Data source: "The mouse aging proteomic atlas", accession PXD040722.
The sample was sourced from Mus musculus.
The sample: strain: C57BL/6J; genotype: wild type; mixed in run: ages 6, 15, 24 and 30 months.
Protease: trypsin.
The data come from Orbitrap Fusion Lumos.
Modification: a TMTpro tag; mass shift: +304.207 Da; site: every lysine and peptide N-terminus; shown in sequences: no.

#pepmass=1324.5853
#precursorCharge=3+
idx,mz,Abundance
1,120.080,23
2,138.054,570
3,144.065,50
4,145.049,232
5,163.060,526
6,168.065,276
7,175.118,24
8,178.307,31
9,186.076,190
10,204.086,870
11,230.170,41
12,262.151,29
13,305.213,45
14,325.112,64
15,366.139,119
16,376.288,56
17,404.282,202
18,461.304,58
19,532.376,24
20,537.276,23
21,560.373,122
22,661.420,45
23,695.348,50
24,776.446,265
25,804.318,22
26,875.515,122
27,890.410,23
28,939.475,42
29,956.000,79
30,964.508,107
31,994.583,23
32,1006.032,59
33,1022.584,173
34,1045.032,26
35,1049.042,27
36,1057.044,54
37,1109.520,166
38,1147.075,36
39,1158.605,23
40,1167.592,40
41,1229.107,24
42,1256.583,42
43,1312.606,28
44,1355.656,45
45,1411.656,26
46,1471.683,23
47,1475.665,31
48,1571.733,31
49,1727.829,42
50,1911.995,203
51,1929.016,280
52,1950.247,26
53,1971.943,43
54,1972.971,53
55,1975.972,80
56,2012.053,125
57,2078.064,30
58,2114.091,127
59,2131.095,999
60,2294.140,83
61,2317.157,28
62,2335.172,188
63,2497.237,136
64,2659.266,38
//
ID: VGVTDVFPNGTQFSR plus an N-glycan near 2044 Da; its composition is open
Conf.: high
Neutral mass: 3970.734 Da
Peak annotations: y1 = 175.118 | y2 = 262.151 | y4 = 537.276 | y6 = 695.348 | b1 = 404.282 | b2 = 461.304 | b3 = 560.373 | b4 = 661.420 | b5 = 776.446 | b6 = 875.515 | b7 = 1022.584 | a1 = 376.288 | a3 = 532.376 | a7 = 994.583 | HexNAc fragment oxonium = 138.054 | HexNAc fragment oxonium = 144.065 | HexNAc-2H2O oxonium = 168.065 | HexNAc-H2O oxonium = 186.076 | HexNAc oxonium = 204.086 | HexHexNAc oxonium = 366.139 | Y0++ = 964.508 | Y2++ = 1167.592 | Y1 = 2131.095 | immonium F = 120.080 | whole tag = 305.213